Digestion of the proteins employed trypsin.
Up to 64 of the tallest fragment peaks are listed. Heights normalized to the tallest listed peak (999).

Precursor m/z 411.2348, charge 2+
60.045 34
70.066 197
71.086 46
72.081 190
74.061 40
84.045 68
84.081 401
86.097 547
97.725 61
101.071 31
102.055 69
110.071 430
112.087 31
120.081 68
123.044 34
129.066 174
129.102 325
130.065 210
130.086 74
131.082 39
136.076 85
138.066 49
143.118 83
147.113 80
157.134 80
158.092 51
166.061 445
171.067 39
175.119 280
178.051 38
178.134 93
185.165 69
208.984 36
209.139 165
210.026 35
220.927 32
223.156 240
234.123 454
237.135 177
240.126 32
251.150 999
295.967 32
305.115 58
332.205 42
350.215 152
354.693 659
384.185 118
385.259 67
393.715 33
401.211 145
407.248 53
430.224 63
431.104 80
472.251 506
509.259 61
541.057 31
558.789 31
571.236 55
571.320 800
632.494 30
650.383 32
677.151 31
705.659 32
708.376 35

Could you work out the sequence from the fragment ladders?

The precursor, m/z 411.2348 with charge state 2+, has neutral mass 820.455 Da.

y series, read from the C-terminus, beginning at water plus a proton (19.018):
y1 175.119: +156.101 = R
y3 401.211: +226.092 = maybe E + P; order not shown
y4 472.251: +71.040 = A
y5 571.320: +99.069 = V
y6 708.376: +137.056 = H
The gap from the last y ion to the whole peptide (MH+) is 113.09, which corresponds to L/I

b fragments, read from the N-terminus, starting with one proton (1.007):
b2 251.150: +250.143 = maybe H + L/I; order not shown
b3 350.215: +99.065 = V

These singly charged ions give only part of the sequence: LHVA<gap 226.092>R. Any L could be I.

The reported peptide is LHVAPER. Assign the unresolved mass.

- PE: calculated 226.095, observed 226.092
The whole peptide comes to 820.456 Da, against 820.455 measured.

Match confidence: firm
Peak identities: 175.119 y1, 401.211 y3, 472.251 y4, 571.320 y5, 708.376 y6, 354.693 y6²⁺, 251.150 b2, 350.215 b3, 158.092 y1-NH3, 384.185 y3-NH3, 332.205 b3-H2O, 223.156 a2, 209.139 HV-CO internal, 237.135 HV internal, 70.066 imm(P), 72.081 imm(V), 84.045 imm(E-H2O), 86.097 imm(L/I), 102.055 imm(E), 110.071 imm(H), 112.087 imm(R-NH3)